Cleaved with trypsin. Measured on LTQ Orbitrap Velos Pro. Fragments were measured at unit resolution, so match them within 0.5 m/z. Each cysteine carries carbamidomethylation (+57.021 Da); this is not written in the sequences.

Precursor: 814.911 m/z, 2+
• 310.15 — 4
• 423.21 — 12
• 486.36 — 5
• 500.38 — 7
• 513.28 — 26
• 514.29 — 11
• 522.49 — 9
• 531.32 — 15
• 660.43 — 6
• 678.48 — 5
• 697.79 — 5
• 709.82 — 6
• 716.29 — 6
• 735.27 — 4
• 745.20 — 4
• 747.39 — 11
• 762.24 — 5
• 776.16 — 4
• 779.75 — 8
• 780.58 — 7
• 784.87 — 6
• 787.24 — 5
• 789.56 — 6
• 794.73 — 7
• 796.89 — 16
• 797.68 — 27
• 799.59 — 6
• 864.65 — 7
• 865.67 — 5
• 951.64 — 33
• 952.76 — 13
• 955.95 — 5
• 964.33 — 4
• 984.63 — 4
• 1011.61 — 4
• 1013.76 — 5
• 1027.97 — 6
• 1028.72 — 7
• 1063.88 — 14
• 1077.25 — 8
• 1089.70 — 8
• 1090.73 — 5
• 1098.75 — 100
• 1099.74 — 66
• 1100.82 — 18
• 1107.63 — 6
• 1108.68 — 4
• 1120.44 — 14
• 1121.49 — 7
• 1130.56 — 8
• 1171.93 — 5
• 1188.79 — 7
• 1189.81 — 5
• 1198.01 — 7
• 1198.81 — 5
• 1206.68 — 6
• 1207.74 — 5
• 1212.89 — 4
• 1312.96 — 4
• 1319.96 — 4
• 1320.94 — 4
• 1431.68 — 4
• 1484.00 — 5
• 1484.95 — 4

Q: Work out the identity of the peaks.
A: y3 = 423.21, y4 = 522.49, y7 = 864.65, y8 = 951.64, y9 = 1098.75, b5 = 531.32, b6 = 678.48, b10 = 1107.63, b11 = 1206.68, b5-H2O = 513.28, b6-H2O = 660.43, b7-H2O = 747.39, b10-H2O = 1089.70, b11-H2O = 1188.79, y7 M+1 = 865.67, y8 M+1 = 952.76, y9 M+1 = 1099.74, b10 M+1 = 1108.68, b11 M+1 = 1207.74

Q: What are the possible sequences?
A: ESTNVFSDNIVLYK
Reliability: confident

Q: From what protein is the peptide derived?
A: Lipo family protein (TS59_0255, A0AAE2EHW4, Mycoplasma mycoides), residues 926 to 939.